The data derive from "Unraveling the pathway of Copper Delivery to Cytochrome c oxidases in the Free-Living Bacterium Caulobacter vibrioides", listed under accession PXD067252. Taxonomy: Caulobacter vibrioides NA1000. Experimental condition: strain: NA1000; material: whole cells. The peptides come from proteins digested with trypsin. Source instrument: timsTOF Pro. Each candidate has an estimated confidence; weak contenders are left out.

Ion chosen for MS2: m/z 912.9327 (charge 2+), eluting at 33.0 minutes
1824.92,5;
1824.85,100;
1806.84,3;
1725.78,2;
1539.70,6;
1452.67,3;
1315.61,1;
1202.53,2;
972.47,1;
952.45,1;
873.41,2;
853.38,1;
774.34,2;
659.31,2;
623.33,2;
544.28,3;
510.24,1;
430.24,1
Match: VWSHLDDVVDDNPASR [0.99]
Mods: none | Elemental formula: C78H117N23O28 | Mass error: +3.8 ppm | Explained intensity: 94% | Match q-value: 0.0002 | Source protein: TonB-dependent receptor (CCNA_02910, A0A0H3CBS1) | Residues: 893-908 | Precursor neutral mass: 1823.851 Da
Peak assignments: 430.24 y4; 510.24 b4; 544.28 y5; 623.33 b5; 659.31 y6; 774.34 y7; 853.38 b7; 873.41 y8; 952.45 b8; 972.47 y9; 1202.53 y11; 1315.61 y12; 1452.67 y13; 1539.70 y14; 1725.78 y15; 1824.85 precursor